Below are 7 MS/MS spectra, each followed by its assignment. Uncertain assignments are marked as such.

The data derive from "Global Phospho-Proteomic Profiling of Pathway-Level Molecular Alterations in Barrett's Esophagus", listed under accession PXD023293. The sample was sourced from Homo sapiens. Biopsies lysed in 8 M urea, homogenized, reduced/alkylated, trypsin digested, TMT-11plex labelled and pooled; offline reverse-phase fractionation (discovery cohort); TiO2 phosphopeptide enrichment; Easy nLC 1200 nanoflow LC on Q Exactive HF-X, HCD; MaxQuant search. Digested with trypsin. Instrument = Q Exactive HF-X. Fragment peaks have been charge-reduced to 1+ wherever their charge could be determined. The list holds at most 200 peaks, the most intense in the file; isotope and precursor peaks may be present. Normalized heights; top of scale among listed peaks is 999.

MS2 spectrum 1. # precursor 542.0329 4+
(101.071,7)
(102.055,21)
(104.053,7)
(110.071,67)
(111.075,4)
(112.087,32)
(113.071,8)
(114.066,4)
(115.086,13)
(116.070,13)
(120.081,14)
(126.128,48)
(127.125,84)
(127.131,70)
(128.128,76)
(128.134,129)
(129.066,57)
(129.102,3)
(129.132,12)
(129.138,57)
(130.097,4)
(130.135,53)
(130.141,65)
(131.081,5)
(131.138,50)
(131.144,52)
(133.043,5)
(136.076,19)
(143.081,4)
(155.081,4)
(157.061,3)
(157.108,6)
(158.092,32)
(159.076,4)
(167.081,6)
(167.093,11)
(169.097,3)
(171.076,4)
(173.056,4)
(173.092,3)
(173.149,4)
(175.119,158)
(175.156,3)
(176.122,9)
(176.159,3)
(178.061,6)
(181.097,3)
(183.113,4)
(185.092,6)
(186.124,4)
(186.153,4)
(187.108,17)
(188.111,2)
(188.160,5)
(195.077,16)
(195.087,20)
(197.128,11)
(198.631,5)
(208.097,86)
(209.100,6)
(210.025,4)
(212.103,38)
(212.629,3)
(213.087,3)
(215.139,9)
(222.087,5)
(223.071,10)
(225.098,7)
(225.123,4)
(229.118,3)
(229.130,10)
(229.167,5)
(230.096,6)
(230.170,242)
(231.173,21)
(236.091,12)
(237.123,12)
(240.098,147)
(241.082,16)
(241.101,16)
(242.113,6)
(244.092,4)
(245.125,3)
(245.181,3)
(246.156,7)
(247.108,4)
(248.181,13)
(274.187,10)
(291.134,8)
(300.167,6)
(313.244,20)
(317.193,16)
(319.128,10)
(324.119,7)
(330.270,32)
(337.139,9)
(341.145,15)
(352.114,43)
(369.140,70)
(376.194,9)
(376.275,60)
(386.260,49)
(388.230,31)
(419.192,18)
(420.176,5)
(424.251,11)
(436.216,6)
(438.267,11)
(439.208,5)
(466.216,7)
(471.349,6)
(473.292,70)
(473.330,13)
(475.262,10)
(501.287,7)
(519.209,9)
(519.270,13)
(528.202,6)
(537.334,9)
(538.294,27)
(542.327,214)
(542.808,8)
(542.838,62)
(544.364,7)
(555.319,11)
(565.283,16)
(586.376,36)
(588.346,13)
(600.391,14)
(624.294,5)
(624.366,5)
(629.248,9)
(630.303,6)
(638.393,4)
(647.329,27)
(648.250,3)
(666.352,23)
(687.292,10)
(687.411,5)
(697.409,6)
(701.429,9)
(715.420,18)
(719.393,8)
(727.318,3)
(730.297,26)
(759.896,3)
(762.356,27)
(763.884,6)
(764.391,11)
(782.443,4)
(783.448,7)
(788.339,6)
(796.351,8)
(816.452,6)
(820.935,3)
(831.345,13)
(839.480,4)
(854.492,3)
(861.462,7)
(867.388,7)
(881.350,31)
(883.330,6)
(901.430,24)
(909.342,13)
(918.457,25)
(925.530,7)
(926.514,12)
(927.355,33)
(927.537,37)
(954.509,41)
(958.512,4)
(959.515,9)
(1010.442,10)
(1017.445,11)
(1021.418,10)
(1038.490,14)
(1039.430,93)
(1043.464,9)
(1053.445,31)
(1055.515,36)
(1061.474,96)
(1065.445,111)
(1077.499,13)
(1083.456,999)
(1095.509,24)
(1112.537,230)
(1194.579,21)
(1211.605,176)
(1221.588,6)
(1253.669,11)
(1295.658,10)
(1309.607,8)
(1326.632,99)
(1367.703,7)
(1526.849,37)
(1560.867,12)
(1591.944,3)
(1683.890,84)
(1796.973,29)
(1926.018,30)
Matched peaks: none made
Rank 1: no peptide assigned
Neutral mass: 2164.102 Da

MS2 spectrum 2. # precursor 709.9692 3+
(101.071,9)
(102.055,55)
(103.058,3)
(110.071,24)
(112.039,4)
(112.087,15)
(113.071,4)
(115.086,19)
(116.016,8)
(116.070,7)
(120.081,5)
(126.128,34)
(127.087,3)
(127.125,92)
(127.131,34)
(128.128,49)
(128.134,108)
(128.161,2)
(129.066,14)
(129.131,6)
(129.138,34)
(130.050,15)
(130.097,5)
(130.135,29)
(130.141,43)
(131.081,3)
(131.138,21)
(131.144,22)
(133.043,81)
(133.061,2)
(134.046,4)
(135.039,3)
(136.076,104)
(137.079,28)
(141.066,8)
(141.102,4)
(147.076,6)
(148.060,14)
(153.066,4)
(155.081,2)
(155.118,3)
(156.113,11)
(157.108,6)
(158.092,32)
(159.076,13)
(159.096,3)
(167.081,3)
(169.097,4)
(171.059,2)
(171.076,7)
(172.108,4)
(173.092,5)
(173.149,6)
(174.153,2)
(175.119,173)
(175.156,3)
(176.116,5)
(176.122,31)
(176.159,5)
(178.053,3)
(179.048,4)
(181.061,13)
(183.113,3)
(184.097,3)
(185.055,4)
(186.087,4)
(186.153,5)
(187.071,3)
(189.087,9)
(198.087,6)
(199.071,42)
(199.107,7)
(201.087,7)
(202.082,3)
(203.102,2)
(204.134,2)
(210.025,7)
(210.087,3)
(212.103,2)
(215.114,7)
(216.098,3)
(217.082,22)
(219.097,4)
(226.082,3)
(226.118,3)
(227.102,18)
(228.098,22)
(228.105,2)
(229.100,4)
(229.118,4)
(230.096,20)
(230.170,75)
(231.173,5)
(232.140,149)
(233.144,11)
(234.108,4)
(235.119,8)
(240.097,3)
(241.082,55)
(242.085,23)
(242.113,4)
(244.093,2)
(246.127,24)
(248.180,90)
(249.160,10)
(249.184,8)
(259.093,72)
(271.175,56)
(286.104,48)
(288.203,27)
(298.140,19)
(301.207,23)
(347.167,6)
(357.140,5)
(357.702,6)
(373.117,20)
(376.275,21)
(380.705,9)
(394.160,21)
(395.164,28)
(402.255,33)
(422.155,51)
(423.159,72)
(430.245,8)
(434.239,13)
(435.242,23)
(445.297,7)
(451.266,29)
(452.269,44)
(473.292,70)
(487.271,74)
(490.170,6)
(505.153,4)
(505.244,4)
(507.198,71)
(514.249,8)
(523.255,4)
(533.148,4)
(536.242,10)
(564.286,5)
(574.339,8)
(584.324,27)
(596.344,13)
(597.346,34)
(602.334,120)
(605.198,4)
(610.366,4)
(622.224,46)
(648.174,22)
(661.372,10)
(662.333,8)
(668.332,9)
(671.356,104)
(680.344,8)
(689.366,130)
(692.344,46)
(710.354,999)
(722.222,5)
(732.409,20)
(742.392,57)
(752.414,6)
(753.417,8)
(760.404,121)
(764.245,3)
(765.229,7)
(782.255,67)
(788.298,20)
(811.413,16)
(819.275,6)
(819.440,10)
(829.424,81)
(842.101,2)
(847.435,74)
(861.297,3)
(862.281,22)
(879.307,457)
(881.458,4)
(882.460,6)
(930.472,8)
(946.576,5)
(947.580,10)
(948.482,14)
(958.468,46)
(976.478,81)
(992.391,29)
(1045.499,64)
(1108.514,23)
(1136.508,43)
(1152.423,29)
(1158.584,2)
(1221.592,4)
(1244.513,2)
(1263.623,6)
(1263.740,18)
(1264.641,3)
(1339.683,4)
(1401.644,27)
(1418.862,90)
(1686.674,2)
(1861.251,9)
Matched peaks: 175.119 is y1, 232.140 is y2, 301.207 is b1, 402.255 is b2, 473.292 is b3, 602.334 is b4, 689.366 is b5, 760.404 is b6, 847.435 is b7, 976.478 is b8, 1136.508 is b9, 157.108 is y1-H2O, 158.092 is y1-NH3, 215.114 is y2-NH3, 764.245 is y6-NH3, 861.297 is y7-NH3, 584.324 is b4-H2O, 671.356 is b5-H2O, 742.392 is b6-H2O, 829.424 is b7-H2O, 958.468 is b8-H2O, 445.297 is a3, 574.339 is a4, 661.372 is a5, 732.409 is a6, 819.440 is a7, 948.482 is a8, 1108.514 is a9, 373.117 is internal-PC[Carbamidomethyl]D, 533.148 is internal-PC[Carbamidomethyl]DC[Carbamidomethyl], 102.055 is immonium E, 112.087 is immonium R-NH3, 133.043 is immonium C(cam), 230.170 is whole tag, 126.128 is tag reporter, 127.125 is tag reporter, 127.131 is tag reporter, 128.128 is tag reporter, 128.134 is tag reporter, 129.131 is tag reporter, 129.138 is tag reporter, 130.135 is tag reporter, 130.141 is tag reporter, 131.138 is tag reporter, 131.144 is tag reporter, 103.058 is immonium E+i, 134.046 is immonium C(cam)+i, 159.096 is y1-NH3+i, 176.122 is y1+i, 231.173 is whole tag+i, 233.144 is y2+i
Rank 1: [TMT6plex]-ATAESASEC[Carbamidomethyl]LPC[Carbamidomethyl]DC[Carbamidomethyl]NGR selected as M+1 (high, 90%)
Molecular formula: C79[13C]4H136N25[15N]O33S3
Share of listed intensity explained: 38%
Neutral mass: 2126.886 Da (M+1 peak)

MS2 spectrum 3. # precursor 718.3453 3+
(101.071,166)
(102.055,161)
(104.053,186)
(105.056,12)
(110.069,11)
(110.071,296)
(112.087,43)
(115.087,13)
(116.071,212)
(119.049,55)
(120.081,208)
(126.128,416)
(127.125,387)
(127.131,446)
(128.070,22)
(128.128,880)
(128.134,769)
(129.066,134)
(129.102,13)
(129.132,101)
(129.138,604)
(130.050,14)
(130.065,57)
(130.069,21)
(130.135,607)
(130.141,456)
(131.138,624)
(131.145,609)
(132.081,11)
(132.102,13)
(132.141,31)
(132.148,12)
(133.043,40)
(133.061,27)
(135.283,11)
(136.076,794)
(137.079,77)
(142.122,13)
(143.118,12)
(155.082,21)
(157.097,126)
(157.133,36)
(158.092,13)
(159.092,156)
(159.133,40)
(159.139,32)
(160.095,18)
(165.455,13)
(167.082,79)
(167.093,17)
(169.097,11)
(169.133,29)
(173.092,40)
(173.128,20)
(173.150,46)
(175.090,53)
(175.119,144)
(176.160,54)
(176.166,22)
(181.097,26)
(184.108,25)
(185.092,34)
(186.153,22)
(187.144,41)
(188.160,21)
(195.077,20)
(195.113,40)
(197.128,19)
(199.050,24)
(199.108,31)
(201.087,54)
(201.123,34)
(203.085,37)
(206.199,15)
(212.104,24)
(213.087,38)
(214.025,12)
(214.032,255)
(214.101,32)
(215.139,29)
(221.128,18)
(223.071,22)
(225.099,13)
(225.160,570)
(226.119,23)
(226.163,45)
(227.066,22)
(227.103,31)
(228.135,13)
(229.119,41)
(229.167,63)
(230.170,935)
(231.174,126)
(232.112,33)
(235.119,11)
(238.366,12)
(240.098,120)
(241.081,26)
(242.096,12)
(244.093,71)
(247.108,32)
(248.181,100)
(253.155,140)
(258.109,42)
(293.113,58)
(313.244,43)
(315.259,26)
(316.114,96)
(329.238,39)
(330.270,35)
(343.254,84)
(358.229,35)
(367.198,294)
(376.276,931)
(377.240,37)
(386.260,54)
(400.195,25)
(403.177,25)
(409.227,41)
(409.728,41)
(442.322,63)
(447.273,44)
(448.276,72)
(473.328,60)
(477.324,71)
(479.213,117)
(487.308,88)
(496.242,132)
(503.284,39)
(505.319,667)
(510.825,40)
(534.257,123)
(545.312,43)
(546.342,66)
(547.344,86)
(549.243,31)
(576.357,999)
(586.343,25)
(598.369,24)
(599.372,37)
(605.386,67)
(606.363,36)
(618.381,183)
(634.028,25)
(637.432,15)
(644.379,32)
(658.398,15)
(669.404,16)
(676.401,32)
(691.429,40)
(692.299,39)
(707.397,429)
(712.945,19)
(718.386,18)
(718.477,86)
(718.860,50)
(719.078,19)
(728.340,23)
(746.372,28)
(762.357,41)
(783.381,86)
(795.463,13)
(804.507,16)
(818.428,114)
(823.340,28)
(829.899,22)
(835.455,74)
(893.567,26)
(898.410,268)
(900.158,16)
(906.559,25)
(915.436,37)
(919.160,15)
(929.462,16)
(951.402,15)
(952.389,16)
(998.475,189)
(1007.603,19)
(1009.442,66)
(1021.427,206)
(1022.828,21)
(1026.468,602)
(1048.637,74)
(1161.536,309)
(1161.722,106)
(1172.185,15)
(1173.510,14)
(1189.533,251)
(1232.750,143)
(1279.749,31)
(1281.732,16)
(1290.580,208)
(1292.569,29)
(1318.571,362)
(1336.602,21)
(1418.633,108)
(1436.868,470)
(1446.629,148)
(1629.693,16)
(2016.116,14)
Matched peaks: none made
Rank 1: unassigned
Neutral mass: 2152.014 Da

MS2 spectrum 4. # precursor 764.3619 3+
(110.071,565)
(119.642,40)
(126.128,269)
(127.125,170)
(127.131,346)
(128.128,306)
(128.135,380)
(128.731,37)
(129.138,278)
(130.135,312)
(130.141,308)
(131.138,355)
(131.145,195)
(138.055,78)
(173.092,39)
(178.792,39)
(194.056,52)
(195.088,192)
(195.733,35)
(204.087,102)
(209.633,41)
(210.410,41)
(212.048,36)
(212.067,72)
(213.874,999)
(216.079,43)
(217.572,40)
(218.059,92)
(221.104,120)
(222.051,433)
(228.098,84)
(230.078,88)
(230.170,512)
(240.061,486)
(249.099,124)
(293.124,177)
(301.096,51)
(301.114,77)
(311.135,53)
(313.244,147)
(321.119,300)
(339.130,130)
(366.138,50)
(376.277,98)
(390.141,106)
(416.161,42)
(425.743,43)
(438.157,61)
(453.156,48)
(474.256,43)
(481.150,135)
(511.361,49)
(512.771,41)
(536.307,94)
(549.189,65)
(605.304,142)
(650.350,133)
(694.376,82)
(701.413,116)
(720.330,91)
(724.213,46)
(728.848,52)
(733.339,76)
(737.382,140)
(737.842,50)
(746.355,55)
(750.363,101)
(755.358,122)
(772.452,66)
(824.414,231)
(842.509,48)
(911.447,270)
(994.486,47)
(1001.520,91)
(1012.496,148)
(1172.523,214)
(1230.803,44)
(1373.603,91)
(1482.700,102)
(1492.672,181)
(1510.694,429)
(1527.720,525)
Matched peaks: none made
Rank 1: no reliable match
Neutral mass: 2290.064 Da

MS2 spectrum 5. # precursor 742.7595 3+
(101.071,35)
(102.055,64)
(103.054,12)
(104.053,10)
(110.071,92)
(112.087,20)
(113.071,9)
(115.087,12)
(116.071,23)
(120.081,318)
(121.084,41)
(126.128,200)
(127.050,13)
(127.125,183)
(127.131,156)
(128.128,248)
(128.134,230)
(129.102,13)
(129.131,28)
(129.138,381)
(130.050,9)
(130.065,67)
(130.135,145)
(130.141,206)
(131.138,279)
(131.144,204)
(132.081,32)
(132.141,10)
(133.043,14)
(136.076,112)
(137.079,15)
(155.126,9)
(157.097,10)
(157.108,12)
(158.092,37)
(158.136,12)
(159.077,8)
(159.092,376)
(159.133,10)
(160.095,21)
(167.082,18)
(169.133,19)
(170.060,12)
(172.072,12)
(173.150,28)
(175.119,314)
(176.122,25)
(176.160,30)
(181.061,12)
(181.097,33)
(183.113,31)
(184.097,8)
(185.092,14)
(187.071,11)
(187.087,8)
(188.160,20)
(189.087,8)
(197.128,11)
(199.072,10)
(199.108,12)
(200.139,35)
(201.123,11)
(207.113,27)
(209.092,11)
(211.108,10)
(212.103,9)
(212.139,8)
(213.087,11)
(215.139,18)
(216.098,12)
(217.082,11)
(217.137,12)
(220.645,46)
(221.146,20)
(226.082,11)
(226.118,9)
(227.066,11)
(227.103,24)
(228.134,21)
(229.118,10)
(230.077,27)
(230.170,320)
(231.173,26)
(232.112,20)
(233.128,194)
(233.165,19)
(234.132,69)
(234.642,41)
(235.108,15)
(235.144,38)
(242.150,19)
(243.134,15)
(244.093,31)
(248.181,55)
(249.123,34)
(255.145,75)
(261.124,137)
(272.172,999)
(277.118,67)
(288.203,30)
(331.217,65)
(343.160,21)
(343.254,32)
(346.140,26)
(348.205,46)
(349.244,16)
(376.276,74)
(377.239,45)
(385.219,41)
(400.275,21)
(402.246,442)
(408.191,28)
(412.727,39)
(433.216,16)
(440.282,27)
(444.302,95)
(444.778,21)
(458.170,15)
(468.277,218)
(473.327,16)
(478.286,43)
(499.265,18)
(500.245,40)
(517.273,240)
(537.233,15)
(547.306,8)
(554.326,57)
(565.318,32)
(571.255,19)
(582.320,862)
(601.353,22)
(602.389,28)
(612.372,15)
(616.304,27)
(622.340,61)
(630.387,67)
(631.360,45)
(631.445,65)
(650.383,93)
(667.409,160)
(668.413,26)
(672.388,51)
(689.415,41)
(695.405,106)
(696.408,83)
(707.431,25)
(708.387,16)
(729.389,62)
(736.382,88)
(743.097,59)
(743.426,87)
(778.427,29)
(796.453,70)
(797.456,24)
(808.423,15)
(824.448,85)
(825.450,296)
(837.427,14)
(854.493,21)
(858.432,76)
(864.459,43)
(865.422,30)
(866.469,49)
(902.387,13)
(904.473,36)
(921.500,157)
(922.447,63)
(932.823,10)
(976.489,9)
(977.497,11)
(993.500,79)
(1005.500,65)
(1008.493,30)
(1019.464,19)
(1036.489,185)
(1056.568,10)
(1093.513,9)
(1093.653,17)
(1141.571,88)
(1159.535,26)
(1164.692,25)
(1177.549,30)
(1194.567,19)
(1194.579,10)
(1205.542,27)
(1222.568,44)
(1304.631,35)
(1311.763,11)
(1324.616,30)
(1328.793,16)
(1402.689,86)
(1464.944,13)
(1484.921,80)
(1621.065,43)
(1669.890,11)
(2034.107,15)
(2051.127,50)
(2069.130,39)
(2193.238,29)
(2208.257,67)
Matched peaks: none made
Rank 1: unknown
Neutral mass: 2225.257 Da

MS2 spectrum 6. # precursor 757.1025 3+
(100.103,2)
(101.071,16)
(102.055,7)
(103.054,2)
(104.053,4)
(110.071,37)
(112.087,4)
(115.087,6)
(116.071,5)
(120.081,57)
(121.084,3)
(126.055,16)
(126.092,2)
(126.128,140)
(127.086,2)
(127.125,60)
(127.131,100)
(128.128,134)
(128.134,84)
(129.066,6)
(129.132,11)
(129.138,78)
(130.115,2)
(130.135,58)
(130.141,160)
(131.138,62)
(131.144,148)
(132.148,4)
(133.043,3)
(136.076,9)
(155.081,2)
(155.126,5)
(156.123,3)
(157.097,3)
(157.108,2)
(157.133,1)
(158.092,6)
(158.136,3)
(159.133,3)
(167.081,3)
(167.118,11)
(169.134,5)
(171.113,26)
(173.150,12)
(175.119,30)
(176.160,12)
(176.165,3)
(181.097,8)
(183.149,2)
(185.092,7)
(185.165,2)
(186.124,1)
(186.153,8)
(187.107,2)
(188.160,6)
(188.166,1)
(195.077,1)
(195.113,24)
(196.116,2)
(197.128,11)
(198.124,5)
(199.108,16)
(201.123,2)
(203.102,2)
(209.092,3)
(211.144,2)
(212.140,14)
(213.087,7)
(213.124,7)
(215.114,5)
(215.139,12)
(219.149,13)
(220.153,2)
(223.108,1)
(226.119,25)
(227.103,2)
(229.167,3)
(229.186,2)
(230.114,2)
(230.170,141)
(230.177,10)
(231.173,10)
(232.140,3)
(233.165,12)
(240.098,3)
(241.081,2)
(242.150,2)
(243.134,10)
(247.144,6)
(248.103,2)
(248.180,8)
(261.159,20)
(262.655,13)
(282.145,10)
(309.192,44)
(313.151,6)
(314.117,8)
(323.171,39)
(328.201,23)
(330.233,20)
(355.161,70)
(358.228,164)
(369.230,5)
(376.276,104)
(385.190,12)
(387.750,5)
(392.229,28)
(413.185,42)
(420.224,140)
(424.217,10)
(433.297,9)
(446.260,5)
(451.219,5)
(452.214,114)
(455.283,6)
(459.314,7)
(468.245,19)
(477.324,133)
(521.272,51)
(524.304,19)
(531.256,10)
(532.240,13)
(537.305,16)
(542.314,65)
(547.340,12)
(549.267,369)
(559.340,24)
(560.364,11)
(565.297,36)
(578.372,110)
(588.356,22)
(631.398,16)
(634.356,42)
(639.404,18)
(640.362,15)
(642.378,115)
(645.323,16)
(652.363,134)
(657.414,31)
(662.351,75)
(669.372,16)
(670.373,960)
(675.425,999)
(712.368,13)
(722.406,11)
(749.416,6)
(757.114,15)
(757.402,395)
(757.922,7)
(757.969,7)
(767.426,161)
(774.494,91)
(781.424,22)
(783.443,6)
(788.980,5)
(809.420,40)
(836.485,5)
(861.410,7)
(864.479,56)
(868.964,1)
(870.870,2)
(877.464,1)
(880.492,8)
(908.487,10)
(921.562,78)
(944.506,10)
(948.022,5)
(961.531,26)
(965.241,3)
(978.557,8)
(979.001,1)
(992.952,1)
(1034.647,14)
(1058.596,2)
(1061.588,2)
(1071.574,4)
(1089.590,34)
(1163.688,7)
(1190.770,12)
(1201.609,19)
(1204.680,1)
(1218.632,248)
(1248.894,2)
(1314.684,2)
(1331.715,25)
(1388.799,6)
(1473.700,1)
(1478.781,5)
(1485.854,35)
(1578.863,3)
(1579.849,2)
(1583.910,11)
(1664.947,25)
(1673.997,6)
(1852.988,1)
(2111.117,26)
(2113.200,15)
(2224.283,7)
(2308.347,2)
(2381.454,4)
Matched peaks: none made
Rank 1: not identified
Neutral mass: 2268.286 Da

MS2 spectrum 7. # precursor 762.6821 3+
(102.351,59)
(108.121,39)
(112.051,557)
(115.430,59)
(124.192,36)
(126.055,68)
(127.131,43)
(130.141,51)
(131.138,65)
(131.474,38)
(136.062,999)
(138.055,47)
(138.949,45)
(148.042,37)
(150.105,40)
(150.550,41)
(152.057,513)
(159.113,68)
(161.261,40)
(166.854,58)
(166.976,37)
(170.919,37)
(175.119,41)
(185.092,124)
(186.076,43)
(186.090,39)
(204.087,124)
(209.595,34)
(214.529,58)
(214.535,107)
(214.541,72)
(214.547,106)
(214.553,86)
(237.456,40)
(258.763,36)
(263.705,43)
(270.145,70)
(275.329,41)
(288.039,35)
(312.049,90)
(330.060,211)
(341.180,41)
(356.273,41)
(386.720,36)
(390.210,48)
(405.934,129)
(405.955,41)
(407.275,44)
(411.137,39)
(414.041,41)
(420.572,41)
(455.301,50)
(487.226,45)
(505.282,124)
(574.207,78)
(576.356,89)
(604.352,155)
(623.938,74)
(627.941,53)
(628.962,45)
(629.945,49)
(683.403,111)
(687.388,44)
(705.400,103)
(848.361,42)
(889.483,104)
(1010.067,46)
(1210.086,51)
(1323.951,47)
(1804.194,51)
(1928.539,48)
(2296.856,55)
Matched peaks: none made
Rank 1: none found
Neutral mass: 2285.024 Da